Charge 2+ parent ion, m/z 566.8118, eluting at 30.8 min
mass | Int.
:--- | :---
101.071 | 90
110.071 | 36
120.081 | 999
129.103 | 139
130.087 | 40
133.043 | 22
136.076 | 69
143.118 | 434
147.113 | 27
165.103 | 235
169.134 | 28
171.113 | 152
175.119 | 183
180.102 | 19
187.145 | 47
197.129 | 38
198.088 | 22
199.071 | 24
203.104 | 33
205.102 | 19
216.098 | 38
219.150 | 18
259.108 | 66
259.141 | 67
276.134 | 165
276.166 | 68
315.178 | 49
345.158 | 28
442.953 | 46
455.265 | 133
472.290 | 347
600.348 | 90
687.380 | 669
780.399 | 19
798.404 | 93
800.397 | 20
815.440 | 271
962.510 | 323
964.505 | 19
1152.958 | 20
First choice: AVFQSQPVTR
ID confidence: secure
Other candidates: none
Modifications: none
Calculated mass: 1131.6037 Da
Share of listed intensity explained: 79%
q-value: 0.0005
Peak labels: 101.07 (imm Q), 120.08 (imm F), 143.12 (a(2)), 169.13 (int. PV-CO), 171.11 (b(2)), 175.12 (y(1)), 197.13 (int. PV), 198.09 (int. QS-H2O), 216.10 (int. QS), 259.14 (y(2)-NH3), 276.13 (int. FQ), 276.17 (y(2)), 455.27 (y(4)-NH3), 472.29 (y(4)), 600.35 (y(5)), 687.38 (y(6)), 815.44 (y(7)), 962.51 (y(8))

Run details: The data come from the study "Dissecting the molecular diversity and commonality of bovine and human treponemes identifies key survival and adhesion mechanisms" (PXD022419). The peptides come from proteins digested with trypsin. Acquisition was done on Q Exactive.